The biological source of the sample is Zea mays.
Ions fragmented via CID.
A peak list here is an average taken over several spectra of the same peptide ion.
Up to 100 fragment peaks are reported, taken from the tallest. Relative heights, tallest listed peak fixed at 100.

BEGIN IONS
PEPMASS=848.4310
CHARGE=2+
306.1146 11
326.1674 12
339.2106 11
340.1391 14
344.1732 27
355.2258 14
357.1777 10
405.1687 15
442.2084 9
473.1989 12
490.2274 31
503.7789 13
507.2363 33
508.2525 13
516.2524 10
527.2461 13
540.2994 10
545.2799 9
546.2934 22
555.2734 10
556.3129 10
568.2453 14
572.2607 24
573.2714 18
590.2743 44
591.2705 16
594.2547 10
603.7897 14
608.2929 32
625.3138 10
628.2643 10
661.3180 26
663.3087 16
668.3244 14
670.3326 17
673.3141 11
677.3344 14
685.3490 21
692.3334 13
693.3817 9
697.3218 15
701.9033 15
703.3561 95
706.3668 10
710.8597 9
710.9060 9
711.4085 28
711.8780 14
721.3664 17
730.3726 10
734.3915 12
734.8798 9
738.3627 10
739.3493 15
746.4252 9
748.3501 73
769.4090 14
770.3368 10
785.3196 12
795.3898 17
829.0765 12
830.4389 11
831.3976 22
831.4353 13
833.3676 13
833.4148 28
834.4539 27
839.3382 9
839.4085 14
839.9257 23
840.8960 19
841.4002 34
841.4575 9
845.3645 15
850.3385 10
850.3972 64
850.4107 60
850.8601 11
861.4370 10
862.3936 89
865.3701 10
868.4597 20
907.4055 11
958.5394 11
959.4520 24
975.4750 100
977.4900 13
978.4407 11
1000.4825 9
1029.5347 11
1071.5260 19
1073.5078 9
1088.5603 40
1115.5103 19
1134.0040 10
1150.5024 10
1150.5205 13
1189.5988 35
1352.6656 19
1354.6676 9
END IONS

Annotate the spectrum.
y5 at 546.2934 | y6 +D at 661.3180 | y7 +S at 748.3501 | y8 +N at 862.3936 | y9 +L at 975.4750 | y10 +I at 1088.5603 | y11 +T at 1189.5988 | y12 +Y at 1352.6656 | b3 +ETI at 344.1732 | b4 +Y at 507.2363 | b5 +T at 608.2929 | b6 +I at 721.3664 | b7 +L at 834.4539 | y8-NH3 at 845.3645 | y10-NH3 at 1071.5260 | y12-NH3(2+) at 668.3244 | b3-H2O at 326.1674 | b5-H2O at 590.2743 | b6-H2O at 703.3561 | a6 at 693.3817 | p-H2O(2+) at 839.4085 | b5-H2O isotope at 591.2705

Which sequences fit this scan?
1. ETIYTILNSDSNVAR (confidence 0.99)

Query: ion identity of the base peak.
m/z 975.4750 represents y9, namely the last 9 residues (LNSDSNVAR), charge 1+.

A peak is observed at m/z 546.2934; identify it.
It is y5 at m/z 546.2934: the last 5 residues (SNVAR), charge 1+.

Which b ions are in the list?
b3, b4, b5, b6 and b7.

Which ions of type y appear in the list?
y5, y6, y7, y8, y9, y10, y11 and y12.